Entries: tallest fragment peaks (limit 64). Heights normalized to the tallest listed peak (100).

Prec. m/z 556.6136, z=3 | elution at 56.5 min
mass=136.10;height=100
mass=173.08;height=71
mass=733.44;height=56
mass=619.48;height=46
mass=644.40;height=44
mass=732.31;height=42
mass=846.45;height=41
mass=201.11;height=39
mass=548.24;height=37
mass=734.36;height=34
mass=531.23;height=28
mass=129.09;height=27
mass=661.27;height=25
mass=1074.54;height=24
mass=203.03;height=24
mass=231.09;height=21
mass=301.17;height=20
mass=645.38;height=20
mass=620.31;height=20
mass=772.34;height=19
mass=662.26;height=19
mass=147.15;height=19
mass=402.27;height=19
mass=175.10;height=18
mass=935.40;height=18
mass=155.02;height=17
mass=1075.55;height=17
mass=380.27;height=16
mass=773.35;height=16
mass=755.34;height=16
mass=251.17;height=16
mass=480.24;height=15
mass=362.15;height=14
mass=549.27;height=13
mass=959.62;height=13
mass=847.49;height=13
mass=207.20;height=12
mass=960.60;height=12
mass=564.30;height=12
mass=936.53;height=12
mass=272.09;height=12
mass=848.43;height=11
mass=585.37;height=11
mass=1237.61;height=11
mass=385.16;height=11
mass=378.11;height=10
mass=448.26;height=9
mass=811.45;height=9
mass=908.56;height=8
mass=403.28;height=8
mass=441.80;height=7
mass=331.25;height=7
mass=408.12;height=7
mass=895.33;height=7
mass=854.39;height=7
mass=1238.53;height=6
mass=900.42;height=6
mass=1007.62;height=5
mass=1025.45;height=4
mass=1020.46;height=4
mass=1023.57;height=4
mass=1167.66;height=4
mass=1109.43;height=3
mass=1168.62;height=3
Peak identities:
147.15	y1 +K
301.17	y3 +PG
448.26	y4 +F
733.44	y6 +ER
846.45	y7 +L
959.62	y8 +I
480.24	y8++
1074.54	y9 +D
1237.61	y10 +Y
619.48	y10++
201.11	b2 +AE
935.40	b8
129.09	y1-H2O
173.08	a2
136.10	immonium Y
847.49	y7 13C
936.53	b8 13C
1075.55	y9 13C
1238.53	y10 13C
Top hit: AETEYDILERFPGK (99%)
PTMs: none
Intensity explained: 46%
Cleavages seen: 9 of 13
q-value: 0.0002
Observed mass: 1666.819 Da
Order taken from the database: A1-E2, T3-E4, E9-R10, P12-G13

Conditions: The sample is from Xenopus laevis. Sample conditions: material: egg extract; extract: biotinylated H3.3 N-terminal tail peptide pull-down, streptavidin beads. Digestion was done with trypsin. Instrument: Orbitrap Fusion, HCD. MS2 resolution: low (0.5 m/z tolerance).